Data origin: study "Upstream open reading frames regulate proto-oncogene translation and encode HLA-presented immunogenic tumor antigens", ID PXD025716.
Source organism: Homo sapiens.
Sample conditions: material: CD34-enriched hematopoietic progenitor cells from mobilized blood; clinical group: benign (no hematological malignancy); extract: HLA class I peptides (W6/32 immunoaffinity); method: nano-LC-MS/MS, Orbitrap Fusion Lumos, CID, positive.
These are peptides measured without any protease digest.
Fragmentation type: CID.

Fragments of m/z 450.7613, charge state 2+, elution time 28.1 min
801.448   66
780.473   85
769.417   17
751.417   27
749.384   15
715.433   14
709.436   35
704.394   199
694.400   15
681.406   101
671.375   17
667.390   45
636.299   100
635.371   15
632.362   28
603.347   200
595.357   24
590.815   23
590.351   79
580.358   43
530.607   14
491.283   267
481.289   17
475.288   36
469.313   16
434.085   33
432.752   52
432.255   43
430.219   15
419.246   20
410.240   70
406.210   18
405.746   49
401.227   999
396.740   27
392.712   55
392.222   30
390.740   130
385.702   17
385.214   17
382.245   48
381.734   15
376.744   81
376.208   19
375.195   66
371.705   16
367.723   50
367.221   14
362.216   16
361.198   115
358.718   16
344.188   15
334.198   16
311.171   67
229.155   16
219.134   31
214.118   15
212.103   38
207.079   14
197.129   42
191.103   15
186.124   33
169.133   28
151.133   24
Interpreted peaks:
- 219.134: y2 +SL
- 491.283: y5 +GKS
- 590.351: y6 +V
- 704.394: y7 +N
- 801.448: y8 +P
- 401.227: y8²⁺
- 197.129: b2 +VP
- 311.171: b3 +N
- 410.240: b4 +V
- 595.357: b6 +GK
- 769.417: b8 +SS
- 385.214: b8²⁺
- 344.188: y7-NH3²⁺
- 392.712: y8-NH3²⁺
- 751.417: b8-H2O
- 376.208: b8-H2O²⁺
- 169.133: a2
- 382.245: a4
- 186.124: internal-GK
- 212.103: internal-PN
- 214.118: internal-NV
Proposed peptides: {"VPNVGKSSL": "99%"}
Modified residues: none
Precursor mass error: +0.5 ppm
Intensity explained: 56%
Backbone bonds with an ion: 7 of 8
Taxon: Homo sapiens
Observed mass: 899.508 Da
Likely also present: KTYQDIQNTIK, charge 3, m/z 451.25; its peaks: y4 475.288, y5 603.347, b5 636.299, b6 749.384